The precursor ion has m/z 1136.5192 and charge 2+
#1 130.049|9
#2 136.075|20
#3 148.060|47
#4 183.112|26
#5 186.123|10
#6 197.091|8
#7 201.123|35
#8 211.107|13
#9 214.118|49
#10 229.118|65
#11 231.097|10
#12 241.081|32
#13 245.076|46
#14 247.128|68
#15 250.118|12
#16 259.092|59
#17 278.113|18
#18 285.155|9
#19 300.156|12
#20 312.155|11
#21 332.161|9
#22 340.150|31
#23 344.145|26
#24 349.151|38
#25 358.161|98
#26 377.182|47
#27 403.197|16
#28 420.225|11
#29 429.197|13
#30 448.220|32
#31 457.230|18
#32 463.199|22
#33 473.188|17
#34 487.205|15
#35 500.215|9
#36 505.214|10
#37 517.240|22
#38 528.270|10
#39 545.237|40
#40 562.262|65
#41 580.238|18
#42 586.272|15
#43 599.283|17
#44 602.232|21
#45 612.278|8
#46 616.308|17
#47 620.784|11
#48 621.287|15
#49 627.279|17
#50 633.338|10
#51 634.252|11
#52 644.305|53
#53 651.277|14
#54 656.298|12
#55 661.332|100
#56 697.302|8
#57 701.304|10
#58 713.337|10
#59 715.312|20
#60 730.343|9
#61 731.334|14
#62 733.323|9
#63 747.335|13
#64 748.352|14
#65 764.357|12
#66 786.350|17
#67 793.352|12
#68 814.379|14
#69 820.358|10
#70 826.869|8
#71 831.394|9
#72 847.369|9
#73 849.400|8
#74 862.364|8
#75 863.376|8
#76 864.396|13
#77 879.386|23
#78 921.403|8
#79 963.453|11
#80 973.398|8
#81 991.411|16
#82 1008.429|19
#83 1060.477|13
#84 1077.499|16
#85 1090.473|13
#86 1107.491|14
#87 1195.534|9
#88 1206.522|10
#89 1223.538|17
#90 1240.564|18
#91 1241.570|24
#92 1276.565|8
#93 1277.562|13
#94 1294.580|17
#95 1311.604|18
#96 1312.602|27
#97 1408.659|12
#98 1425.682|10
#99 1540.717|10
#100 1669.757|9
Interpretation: VNYANVSTNNYALDEVEEVE
Est. probability: 99%
Could also be: none found
Formula: C97H146N24O39
Error: +2.6 ppm
Share of listed intensity explained: 66%
Bonds covered: 15 of 19
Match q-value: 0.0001
Residues the ladder does not order: V1-N2, L13-D14, E15-V16
Interpreted peaks: 130.049 (y1-H2O+) | 136.075 (immonium Y) | 148.060 (y1+) | 186.123 (a2+) | 197.091 (b2-NH3+) | 214.118 (b2+) | 229.118 (y2-H2O+) | 231.097 (int. EE-CO) | 241.081 (int. EE-H2O) | 245.076 (int. DE) | 247.128 (y2+) | 250.118 (int. NY-CO) | 259.092 (int. EE) | 278.113 (int. NY) | 285.155 (int. ANV) | 300.156 (int. ALD) | 344.145 (int. DEV) | 349.151 (int. NYA) | 358.161 (y3-H2O+) | 377.182 (b3+) | 420.225 (a4+) | 429.197 (int. ALDE) | 448.220 (b4+) | 457.230 (int. LDEV) | 473.188 (int. DEVE) | 487.205 (y4-H2O+) | 505.214 (y4+) | 545.237 (b5-NH3+) | 562.262 (b5+) | 586.272 (y5-H2O+) | 633.338 (a6+) | 644.305 (b6-NH3+) | 661.332 (b6+) | 715.312 (y6-H2O+) | 730.343 (b7-H2O+) | 731.334 (b7-NH3+) | 733.323 (y6+) | 748.352 (b7+) | 831.394 (b8-H2O+) | 849.400 (b8+) | 963.453 (b9+) | 1060.477 (b10-NH3+) | 1077.499 (b10+) | 1195.534 (y10+) | 1223.538 (b11-NH3+) | 1240.564 (b11+) | 1241.570 (b11+ iso1) | 1294.580 (b12-NH3+) | 1311.604 (b12+) | 1312.602 (b12+ iso1)

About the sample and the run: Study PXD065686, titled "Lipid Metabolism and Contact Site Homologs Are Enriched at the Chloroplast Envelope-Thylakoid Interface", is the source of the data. The biological material was derived from Lathyrus oleraceus. Sample conditions: material: chloroplast membrane fraction; extract: sucrose gradient membrane fraction, in-gel tryptic digest. The digestion used trypsin. Note that the instrument was Orbitrap Eclipse.